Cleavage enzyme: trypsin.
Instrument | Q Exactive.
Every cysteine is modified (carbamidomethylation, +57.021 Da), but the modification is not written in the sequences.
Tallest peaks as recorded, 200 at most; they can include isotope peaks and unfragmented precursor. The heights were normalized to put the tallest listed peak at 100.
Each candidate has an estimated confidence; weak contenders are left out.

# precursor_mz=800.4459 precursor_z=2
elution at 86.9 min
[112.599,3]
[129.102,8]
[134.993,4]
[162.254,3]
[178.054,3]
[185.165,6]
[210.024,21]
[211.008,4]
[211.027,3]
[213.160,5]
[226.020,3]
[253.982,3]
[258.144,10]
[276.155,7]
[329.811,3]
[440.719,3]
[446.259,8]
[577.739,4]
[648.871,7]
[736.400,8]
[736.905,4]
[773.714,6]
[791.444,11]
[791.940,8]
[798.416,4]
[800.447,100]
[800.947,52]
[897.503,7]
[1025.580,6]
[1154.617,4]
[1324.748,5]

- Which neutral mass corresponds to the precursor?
  1598.877 Da, found by subtracting 1.00728 from the m/z and multiplying the difference by 2.

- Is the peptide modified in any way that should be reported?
  No, there is none to report.

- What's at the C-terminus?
  Residue: lysine (K).

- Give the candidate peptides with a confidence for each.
  VINWREVKEGIEK 99%

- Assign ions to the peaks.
  y2 276.155
y4 446.259
b2 213.160
b6 798.416
b7 897.503
b8 1025.580
b9 1154.617
b11 1324.748
y1-H2O 129.102
y2-H2O 258.144
a2 185.165
precursor-H2O 2+ 791.444
precursor 2+ 800.447
precursor-H2O 2+ M+1 791.940
precursor 2+ M+1 800.947

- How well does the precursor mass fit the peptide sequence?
  Taking 800.4463 as the calculated m/z, the error equals -0.5 ppm.

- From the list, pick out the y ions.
  y2 and y4.